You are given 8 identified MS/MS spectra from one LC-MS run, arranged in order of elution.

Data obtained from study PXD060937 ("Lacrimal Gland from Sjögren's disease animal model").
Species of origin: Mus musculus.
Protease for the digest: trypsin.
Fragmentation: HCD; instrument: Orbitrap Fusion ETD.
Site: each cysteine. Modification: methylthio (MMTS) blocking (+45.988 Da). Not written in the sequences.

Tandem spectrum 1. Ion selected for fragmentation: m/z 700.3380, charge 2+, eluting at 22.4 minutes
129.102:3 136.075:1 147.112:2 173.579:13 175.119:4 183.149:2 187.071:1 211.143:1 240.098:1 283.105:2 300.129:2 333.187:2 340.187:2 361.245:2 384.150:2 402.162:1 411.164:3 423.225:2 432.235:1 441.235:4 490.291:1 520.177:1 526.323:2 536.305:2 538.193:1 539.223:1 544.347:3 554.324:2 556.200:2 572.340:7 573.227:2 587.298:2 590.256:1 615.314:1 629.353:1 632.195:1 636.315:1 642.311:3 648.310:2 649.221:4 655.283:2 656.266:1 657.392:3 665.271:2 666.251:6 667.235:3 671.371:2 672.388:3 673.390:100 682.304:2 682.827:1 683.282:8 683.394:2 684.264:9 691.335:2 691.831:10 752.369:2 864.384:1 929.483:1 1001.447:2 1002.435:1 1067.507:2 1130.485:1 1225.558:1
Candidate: RLEHSEWESAR
How sure: fairly confident
Runners-up: n/a
Peaks accounted for: 175.119 -> y1, 333.187 -> y3, 648.310 -> y5, 691.335 -> precursor-H2O++, 691.831 -> precursor-NH3++, 752.369 -> b6, 864.384 -> y7, 1001.447 -> y8, 1130.485 -> y9, 1225.558 -> b10

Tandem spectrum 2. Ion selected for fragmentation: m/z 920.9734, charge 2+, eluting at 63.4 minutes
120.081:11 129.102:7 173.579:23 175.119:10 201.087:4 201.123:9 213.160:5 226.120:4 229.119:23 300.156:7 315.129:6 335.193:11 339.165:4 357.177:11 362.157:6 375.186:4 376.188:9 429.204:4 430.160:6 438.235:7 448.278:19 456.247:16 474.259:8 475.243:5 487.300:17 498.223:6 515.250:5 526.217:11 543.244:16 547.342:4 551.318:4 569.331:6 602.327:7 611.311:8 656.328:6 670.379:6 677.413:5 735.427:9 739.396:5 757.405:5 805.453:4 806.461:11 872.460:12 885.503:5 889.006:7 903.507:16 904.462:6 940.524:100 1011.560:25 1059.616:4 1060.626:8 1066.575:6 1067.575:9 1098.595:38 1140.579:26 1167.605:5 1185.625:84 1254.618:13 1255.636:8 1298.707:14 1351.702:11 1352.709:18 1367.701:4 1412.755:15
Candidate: IDAENLSSAPQLDQALR
How sure: confident
Runners-up: n/a
Peaks accounted for: 175.119 -> y1, 201.087 -> int(AE), 201.123 -> a2, 226.120 -> int(PQ), 229.119 -> b2, 300.156 -> b3, 315.129 -> int(AEN), 339.165 -> int(ENL-H2O), 357.177 -> int(ENL), 429.204 -> b4, 430.160 -> int(DAEN), 487.300 -> y4, 515.250 -> a5, 526.217 -> b5-NH3, 543.244 -> b5, 602.327 -> y5, 656.328 -> b6, 940.524 -> y8, 1011.560 -> y9, 1098.595 -> y10, 1167.605 -> y11-H2O, 1185.625 -> y11, 1298.707 -> y12, 1412.755 -> y13

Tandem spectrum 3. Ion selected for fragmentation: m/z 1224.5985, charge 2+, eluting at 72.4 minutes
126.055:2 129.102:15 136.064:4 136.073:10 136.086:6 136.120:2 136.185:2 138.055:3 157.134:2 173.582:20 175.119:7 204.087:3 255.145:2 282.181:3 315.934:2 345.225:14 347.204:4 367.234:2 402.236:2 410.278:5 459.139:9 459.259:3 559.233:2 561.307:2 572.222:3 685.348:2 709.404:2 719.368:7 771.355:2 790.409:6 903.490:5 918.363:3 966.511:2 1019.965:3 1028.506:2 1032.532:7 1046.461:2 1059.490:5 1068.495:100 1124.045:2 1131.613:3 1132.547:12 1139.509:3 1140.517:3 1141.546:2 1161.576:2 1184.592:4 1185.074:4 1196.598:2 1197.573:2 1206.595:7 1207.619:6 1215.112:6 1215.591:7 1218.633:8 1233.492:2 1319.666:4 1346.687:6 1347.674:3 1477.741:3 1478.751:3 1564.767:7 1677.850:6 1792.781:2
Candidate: ALKPPCDLSMQSVEIAGTTDGIR
How sure: confident
Runners-up: n/a
Peaks accounted for: 157.134 -> a2, 175.119 -> y1, 345.225 -> y3, 410.278 -> b4, 459.139 -> int(PPCD), 561.307 -> y5, 572.222 -> int(PPCDL), 719.368 -> y7, 771.355 -> b7, 790.409 -> y8, 903.490 -> y9, 1019.965 -> y19++, 1032.532 -> y10, 1059.490 -> y20-H2O++, 1068.495 -> y20++, 1124.045 -> y21-NH3++, 1131.613 -> y11, 1132.547 -> y21++, 1215.591 -> precursor-H2O++, 1218.633 -> y12, 1346.687 -> y13, 1477.741 -> y14, 1478.751 -> y14 isotope, 1564.767 -> y15, 1677.850 -> y16

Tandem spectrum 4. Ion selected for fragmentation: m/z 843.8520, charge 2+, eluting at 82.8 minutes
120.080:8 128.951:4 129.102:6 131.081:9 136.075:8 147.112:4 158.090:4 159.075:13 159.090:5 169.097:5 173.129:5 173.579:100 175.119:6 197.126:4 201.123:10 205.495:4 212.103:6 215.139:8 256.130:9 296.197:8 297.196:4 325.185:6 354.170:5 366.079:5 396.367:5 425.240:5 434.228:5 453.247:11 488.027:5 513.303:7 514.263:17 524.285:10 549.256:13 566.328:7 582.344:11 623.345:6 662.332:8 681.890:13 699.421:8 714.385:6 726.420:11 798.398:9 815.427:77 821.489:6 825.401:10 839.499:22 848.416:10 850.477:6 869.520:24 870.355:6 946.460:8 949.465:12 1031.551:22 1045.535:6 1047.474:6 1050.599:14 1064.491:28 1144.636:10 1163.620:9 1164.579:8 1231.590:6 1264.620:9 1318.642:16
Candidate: SACDTVDTWLDDTAK
How sure: confident
Runners-up: n/a
Peaks accounted for: 129.102 -> y1-H2O, 131.081 -> a2, 147.112 -> y1, 159.075 -> b2, 159.090 -> W immonium, 201.123 -> y2-NH3, 434.228 -> y4, 549.256 -> y5, 662.332 -> y6, 848.416 -> y7, 949.465 -> y8, 1047.474 -> y9-NH3, 1064.491 -> y9, 1264.620 -> y11

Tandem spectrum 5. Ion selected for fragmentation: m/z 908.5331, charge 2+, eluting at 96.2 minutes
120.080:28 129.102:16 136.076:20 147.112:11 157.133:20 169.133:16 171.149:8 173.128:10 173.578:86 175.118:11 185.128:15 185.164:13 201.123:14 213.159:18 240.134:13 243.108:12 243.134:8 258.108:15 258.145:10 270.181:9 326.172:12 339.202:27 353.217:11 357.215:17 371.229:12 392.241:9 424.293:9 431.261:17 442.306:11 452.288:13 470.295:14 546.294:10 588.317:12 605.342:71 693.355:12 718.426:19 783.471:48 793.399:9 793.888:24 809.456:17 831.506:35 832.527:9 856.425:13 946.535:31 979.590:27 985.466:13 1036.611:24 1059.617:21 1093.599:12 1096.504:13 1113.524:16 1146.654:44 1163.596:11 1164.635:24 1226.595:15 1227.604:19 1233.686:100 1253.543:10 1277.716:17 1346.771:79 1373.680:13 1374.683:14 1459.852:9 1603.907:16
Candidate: VLGSIISSLDLLPYGLR
How sure: confident
Runners-up: n/a
Peaks accounted for: 136.076 -> Y immonium, 173.128 -> int(SI-CO), 175.118 -> y1, 185.164 -> a2, 201.123 -> int(SI), 213.159 -> b2, 240.134 -> int(LGS-H2O), 258.145 -> int(LGS), 270.181 -> b3, 339.202 -> b4-H2O, 357.215 -> b4, 371.229 -> int(LGSI), 442.306 -> a5, 452.288 -> b5-H2O, 470.295 -> b5, 588.317 -> y5-NH3, 605.342 -> y5, 718.426 -> y6, 831.506 -> y7, 946.535 -> y8, 1059.617 -> y9, 1146.654 -> y10, 1233.686 -> y11, 1346.771 -> y12, 1459.852 -> y13, 1603.907 -> y15

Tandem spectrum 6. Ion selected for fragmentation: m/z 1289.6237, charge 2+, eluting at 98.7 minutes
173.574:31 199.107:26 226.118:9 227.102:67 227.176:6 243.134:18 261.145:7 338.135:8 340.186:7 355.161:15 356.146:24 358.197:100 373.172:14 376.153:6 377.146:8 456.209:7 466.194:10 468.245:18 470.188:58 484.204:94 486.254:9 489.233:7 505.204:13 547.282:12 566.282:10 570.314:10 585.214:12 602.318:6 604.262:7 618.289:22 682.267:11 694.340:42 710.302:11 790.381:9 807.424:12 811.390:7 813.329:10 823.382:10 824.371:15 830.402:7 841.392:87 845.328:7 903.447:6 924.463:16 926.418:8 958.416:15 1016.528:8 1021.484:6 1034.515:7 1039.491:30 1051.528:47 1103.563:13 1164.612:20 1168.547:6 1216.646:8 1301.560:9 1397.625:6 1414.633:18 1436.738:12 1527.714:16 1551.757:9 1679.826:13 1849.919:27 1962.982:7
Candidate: LLLDDPQEDPDYLPLPEEQPEL
How sure: fairly confident
Runners-up: n/a
Peaks accounted for: 227.176 -> b2, 243.134 -> y2-H2O, 261.145 -> y2, 338.135 -> int(PEE-H2O), 340.186 -> y3-H2O, 355.161 -> int(PQE), 356.146 -> int(PEE), 358.197 -> y3, 468.245 -> y4-H2O, 470.188 -> int(DPQE), 484.204 -> int(PEEQ), 486.254 -> y4, 489.233 -> int(PDYL), 566.282 -> int(PLPEE), 570.314 -> b5, 682.267 -> int(PQEDPD), 694.340 -> int(PLPEEQ), 710.302 -> int(PEEQPE), 823.382 -> y7-H2O, 824.371 -> y7-NH3, 841.392 -> y7, 924.463 -> b8, 1021.484 -> b9-H2O, 1039.491 -> b9, 1051.528 -> y9, 1164.612 -> y10, 1414.633 -> b12, 1527.714 -> b13

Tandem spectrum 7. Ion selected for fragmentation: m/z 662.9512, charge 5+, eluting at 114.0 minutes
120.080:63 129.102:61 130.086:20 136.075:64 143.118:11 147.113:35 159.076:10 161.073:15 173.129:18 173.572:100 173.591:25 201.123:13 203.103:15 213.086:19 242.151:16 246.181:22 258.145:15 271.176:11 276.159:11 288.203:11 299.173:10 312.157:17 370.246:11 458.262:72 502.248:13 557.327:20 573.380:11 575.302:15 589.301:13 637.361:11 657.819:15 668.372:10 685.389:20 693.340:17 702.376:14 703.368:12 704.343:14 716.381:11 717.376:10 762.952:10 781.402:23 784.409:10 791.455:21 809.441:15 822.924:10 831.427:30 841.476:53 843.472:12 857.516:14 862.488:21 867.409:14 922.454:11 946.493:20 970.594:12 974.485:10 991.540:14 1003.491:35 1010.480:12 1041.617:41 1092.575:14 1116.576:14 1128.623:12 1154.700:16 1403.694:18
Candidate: ASLDRPFTDLESAFYSIVGLSSLGVQVPDVK
How sure: fairly confident
Runners-up: n/a
Peaks accounted for: 120.080 -> F immonium, 129.102 -> y1-H2O, 130.086 -> y1-NH3, 136.075 -> Y immonium, 147.113 -> y1, 159.076 -> b2, 246.181 -> y2, 258.145 -> int(GLS), 312.157 -> b6-NH3++, 458.262 -> y4, 502.248 -> b9++, 557.327 -> y5, 657.819 -> b12-H2O++, 668.372 -> y6-NH3, 685.389 -> y6, 693.340 -> b13-H2O++, 841.476 -> y8, 1003.491 -> b9, 1116.576 -> b10, 1128.623 -> y11, 1403.694 -> b13

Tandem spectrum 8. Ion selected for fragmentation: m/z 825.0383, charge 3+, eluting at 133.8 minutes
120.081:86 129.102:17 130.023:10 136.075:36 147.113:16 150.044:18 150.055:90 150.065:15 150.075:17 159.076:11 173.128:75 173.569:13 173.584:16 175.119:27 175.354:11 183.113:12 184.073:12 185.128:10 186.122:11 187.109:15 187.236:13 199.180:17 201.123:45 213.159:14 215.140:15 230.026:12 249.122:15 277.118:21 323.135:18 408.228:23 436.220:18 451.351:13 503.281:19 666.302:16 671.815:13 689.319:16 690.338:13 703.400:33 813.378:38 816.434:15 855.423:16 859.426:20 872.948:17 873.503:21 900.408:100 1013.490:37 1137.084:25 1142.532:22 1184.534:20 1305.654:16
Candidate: EPNISADLNDDFEISFCQTIR
How sure: fairly confident
Runners-up: n/a
Peaks accounted for: 120.081 -> F immonium, 175.119 -> y1, 186.122 -> y3-H2O++, 323.135 -> b3-H2O, 436.220 -> b4-H2O, 666.302 -> y5, 813.378 -> y6, 900.408 -> y7, 1013.490 -> y8, 1142.532 -> y9